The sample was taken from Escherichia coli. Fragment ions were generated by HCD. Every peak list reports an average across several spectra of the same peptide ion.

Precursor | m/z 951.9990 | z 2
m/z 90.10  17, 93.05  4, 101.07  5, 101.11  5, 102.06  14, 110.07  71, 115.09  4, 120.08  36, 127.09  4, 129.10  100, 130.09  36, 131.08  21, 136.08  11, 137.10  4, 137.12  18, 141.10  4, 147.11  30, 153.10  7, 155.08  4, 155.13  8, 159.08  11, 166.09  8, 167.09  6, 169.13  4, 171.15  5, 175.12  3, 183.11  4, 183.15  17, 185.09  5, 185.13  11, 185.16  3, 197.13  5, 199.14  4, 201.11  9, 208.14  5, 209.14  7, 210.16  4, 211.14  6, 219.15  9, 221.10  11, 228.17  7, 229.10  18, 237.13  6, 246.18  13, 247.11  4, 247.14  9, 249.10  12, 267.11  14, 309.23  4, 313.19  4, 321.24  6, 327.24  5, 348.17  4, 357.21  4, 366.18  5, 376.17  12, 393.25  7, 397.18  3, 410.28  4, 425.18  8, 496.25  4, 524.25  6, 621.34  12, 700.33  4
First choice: KVVM[+15.9949]TGPSK[+8.0142]DNTPMFVK (0.90)
Molecular formula: C77[13C]6H139N19[15N]2O25S2
Theoretical neutral mass: 1901.9834 Da
Backbone bonds with an ion: 6 of 16
Order not fixed by the main ion series: K1-V2, M4-T12, P13-M14
Peaks accounted for: 129.10 -> y1-H2O, 130.09 -> y1-NH3, 120.08 -> F immonium, 147.11 -> y1, 246.18 -> y2, 621.34 -> y5, 376.17 -> int(PMF), 228.17 -> b2, 393.25 -> y3, 211.14 -> b2-NH3, 101.11 -> a1, 327.24 -> b3, 410.28 -> b4-CH4SO, 210.16 -> b2-H2O, 309.23 -> b3-H2O